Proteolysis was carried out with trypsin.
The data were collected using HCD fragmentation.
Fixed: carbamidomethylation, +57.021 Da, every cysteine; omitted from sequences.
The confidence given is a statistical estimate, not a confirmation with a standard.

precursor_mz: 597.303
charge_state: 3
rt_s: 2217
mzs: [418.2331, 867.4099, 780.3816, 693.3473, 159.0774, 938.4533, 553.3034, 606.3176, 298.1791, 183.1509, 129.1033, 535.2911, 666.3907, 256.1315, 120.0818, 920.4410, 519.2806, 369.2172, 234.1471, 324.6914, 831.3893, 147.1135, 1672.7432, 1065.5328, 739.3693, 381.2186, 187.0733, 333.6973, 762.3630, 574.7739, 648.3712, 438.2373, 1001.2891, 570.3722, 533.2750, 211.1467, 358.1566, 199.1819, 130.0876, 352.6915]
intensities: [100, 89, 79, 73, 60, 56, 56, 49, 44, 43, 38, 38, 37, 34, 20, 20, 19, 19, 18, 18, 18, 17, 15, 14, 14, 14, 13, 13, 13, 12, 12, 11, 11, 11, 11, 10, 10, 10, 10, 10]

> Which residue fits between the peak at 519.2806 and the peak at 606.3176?
Gap of 87.0370 observed, consistent with residue mass 87.0320 for serine (S).

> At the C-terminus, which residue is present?
Lysine, written K.

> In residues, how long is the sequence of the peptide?
A total of 19 residues.

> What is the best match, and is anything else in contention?
DAPISPASIASSSSTPSSK - 99%

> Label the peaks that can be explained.
y1-H2O at 129.10; y1-NH3 at 130.09; y1 at 147.11; a2 at 159.08; internal PI-CO at 183.15; b2 at 187.07; internal PI at 211.15; y2 at 234.15; a3 at 256.13; internal PIS at 298.18; internal APIS at 369.22; y4 at 418.23; y5 at 519.28; internal PISPAS at 553.30; y6 at 606.32; y7 at 693.35; b8 at 739.37; y8-H2O at 762.36; y8 at 780.38; y9 at 867.41; y10-H2O at 920.44; y10 at 938.45

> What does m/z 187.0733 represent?
m/z 187.0733 represents b2, namely the first 2 residues (DA), charge 1+.

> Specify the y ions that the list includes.
y1, y2, y4, y5, y6, y7, y8, y9 and y10.

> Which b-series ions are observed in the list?
b2 and b8.